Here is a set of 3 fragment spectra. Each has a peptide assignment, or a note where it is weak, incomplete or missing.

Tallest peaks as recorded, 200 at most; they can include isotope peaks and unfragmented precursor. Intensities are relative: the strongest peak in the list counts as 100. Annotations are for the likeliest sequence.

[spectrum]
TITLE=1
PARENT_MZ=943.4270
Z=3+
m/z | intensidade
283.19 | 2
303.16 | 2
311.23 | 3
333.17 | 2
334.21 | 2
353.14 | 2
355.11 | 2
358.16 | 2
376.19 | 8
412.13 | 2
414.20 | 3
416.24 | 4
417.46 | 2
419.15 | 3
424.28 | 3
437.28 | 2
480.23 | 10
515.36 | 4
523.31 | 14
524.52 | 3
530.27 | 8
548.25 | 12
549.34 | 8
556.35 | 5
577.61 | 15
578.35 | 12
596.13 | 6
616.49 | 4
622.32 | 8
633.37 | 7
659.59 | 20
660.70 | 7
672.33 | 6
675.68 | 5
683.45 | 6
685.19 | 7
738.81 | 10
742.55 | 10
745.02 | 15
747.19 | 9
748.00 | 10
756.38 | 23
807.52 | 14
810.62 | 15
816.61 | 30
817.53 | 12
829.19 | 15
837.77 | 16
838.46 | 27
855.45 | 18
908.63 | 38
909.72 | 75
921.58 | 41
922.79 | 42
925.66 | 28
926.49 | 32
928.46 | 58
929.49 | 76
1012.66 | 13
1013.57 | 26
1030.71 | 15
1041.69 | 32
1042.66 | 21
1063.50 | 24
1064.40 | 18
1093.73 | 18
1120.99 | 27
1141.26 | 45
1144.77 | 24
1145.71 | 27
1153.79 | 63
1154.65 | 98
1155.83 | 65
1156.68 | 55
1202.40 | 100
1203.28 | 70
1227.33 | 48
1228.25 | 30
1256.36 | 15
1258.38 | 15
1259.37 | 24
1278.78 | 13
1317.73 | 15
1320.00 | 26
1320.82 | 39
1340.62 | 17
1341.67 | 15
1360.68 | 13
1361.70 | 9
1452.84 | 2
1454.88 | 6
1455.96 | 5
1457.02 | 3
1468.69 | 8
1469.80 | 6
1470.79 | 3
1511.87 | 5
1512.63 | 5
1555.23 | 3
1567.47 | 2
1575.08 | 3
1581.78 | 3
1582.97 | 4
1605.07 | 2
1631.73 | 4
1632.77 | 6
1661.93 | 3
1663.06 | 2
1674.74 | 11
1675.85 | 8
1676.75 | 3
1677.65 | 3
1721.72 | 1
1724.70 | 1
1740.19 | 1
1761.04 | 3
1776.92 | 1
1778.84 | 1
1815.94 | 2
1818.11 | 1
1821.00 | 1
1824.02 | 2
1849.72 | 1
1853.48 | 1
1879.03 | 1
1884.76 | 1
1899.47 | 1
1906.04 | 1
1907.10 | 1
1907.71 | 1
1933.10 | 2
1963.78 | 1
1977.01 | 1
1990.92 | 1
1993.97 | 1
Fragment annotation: no ion series assigned
Plausible peptides: none found
Observed mass: 2827.259 Da

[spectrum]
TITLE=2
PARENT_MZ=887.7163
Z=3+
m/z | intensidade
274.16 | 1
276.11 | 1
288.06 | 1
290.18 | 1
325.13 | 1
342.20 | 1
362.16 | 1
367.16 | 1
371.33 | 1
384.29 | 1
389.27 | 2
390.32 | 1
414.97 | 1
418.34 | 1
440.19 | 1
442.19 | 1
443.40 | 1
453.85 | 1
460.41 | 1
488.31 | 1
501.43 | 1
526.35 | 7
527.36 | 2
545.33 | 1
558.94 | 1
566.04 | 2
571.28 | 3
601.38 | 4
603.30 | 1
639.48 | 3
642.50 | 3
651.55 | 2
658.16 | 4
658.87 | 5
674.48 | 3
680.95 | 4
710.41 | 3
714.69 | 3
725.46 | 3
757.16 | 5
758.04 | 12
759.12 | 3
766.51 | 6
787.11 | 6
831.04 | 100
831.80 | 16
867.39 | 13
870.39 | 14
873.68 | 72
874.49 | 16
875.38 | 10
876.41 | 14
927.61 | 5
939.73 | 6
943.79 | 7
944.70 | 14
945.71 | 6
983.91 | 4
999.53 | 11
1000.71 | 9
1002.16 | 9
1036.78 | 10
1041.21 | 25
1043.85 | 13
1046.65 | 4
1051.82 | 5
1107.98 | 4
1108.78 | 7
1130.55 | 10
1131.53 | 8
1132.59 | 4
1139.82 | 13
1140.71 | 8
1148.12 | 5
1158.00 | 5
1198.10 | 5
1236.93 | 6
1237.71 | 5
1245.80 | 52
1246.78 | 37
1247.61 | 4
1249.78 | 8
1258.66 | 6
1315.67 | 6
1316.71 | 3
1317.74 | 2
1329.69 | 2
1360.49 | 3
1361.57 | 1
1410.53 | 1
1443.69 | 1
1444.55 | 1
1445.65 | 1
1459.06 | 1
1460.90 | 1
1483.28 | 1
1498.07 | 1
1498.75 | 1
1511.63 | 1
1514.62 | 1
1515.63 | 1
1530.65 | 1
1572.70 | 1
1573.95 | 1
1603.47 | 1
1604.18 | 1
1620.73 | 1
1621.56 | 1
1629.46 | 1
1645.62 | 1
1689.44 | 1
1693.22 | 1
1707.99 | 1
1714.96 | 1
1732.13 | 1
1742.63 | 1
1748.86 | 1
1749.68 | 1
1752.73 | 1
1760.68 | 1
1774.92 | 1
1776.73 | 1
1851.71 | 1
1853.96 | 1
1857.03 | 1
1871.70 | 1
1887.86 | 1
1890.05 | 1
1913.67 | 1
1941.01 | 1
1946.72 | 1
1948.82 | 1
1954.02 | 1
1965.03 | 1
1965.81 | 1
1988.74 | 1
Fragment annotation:
m/z 389.27: y3
m/z 526.35: y4
m/z 639.48: y5
m/z 710.41: y6
m/z 870.39: y7
m/z 999.53: y8
m/z 1130.55: y9
m/z 566.04: y9^2+
m/z 601.38: y10^2+
m/z 1315.67: y11
m/z 787.11: y14^2+
m/z 944.70: y16^2+
m/z 1002.16: y17^2+
m/z 1139.82: y19^2+
m/z 1245.80: y21^2+
m/z 831.04: y21^3+
m/z 766.51: b13^2+
m/z 390.32: y3 iso1
m/z 527.36: y4 iso1
m/z 1000.71: y8 iso1
m/z 1131.53: y9 iso1
m/z 1316.71: y11 iso1
Plausible peptides:
1. (+43.01)-KPDC(+57.02)DDWESGLNAMEC(+57.02)ALHLEK (0.85)
2. other (0.15)
Error: -1.3 ppm | Observed mass: 2660.127 Da

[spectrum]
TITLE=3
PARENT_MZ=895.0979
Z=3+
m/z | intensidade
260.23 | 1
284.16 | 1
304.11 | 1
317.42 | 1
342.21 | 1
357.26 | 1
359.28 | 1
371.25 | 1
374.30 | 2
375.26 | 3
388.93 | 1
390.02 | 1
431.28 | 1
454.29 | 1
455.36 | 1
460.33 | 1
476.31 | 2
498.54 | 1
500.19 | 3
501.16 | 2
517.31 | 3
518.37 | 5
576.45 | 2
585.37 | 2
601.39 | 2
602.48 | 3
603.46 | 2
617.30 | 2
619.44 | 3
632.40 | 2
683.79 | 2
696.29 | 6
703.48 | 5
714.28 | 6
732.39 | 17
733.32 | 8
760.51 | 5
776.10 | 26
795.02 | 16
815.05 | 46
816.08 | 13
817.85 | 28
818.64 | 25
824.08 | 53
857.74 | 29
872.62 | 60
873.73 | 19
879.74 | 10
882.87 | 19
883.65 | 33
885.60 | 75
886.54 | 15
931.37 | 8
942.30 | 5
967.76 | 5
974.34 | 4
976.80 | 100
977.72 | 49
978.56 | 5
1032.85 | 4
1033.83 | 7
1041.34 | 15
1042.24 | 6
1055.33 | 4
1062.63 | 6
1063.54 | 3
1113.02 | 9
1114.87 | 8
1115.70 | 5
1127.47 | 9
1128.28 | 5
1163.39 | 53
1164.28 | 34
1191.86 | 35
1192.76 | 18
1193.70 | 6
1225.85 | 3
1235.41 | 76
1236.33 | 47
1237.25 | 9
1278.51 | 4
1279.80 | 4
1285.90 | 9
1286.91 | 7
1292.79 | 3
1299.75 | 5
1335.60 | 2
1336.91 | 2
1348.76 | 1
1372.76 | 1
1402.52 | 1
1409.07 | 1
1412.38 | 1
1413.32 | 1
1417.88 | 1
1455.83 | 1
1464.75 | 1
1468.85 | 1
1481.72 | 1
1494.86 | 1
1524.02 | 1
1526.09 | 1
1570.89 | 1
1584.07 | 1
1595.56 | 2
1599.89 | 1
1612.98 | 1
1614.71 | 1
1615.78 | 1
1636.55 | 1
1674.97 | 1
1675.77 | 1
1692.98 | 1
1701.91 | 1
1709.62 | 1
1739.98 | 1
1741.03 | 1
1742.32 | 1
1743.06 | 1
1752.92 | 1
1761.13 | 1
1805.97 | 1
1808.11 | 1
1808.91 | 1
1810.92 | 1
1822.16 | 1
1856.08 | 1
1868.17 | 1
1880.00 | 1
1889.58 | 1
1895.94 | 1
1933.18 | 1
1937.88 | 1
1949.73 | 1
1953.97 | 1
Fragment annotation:
m/z 703.48: y6
m/z 931.37: y8
m/z 1335.60: y11
m/z 976.80: y16^2+
m/z 1041.34: y17^2+
m/z 1114.87: y18^2+
m/z 1163.39: y19^2+
m/z 776.10: y19^3+
m/z 1191.86: y20^2+
m/z 795.02: y20^3+
m/z 1235.41: y21^2+
m/z 824.08: y21^3+
m/z 1285.90: y22^2+
m/z 857.74: y22^3+
m/z 1055.33: b18^2+
m/z 817.85: y21-H2O^3+
m/z 585.37: b6-H2O
m/z 714.28: b7-H2O
m/z 732.39: b7 or y12^2+
Plausible peptides:
1. ITSGPFEPDLYKSEM(+57.02)EVQDAELK (0.20)
2. ITSGPFEPD(+57.02)LYKSEMEVQDAELK (0.20)
3. ITSGPFEPDLYKSE(+57.02)MEVQDAELK (0.15)
4. ITSGPFEPDLYK(+57.02)SEMEVQDAELK (0.10)
5. other (0.35)
Observed mass: 2682.272 Da

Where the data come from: Organisms in this study: Homo sapiens and Mus musculus. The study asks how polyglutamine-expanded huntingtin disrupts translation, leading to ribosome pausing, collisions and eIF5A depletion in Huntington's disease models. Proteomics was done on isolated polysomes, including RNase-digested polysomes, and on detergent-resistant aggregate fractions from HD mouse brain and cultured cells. Polysome or detergent-resistant aggregate proteins precipitated with methanol-chloroform, reduced, alkylated and trypsin digested in urea. Peptides were separated by nanoLC on a C18 EASY-Spray column and analysed by data-dependent MS/MS on a Q Exactive Plus or Orbitrap Elite. enzyme=trypsin. Fragments were measured at unit resolution, so match them within 0.5 m/z.